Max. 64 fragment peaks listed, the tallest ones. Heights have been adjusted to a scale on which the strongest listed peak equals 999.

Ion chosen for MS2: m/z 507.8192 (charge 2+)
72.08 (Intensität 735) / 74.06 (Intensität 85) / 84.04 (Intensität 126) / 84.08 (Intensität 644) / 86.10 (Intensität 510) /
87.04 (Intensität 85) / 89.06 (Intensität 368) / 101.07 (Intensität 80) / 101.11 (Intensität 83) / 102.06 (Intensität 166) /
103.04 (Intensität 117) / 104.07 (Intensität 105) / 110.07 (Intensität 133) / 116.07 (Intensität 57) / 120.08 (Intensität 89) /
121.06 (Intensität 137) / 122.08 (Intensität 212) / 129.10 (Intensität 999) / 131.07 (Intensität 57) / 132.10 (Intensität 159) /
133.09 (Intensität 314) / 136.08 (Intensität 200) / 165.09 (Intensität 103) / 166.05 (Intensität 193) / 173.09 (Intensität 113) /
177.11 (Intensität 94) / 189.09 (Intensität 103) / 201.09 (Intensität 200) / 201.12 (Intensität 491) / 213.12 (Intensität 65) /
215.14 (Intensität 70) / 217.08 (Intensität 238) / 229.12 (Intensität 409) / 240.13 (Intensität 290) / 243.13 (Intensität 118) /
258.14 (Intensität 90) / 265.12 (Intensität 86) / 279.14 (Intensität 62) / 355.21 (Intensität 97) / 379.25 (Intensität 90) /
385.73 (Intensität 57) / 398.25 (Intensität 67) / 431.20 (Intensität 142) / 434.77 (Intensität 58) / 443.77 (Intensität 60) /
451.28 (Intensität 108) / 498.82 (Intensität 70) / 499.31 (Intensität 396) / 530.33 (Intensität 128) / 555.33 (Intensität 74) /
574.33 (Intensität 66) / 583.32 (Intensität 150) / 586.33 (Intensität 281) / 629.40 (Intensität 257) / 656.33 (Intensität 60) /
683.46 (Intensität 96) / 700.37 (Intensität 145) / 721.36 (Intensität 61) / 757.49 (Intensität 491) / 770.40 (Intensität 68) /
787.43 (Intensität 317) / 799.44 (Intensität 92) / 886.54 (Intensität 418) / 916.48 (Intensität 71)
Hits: {"KEKVERIL": 0.99}
Modifications: none; Calculated monoisotopic mass: 1013.6233 Da; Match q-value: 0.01; Protein: T-complex protein 1 subunit beta (CCT2, P78371); Protein's organism: Homo sapiens
Assignments:
ion	m/z
y1	132.10
y4	530.33
y5	629.40
y6	757.49
y6++	379.25
y7	886.54
y7++	443.77
b2	258.14
b6++	385.73
y7-H2O++	434.77
b2-H2O	240.13
a1	101.11
precursor-NH3++	499.31
imm. V	72.08
imm. E-H2O	84.04
imm. K-NH3	84.08
imm. L/I	86.10
imm. E	102.06

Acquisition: The sample was obtained from Homo sapiens. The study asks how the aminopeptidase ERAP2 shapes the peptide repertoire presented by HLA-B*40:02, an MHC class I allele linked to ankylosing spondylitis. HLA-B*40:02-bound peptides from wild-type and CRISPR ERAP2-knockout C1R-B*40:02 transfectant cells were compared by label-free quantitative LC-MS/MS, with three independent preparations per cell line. The sample: strain: HMy2.C1R transfected with HLA-B*40:02; material: B lymphoblastoid cells; extract: HLA class I-bound peptides (W6/32 immunoaffinity, acid elution). Enzyme: none (no digestion step). Spectra from Q Exactive, fragmentation method HCD.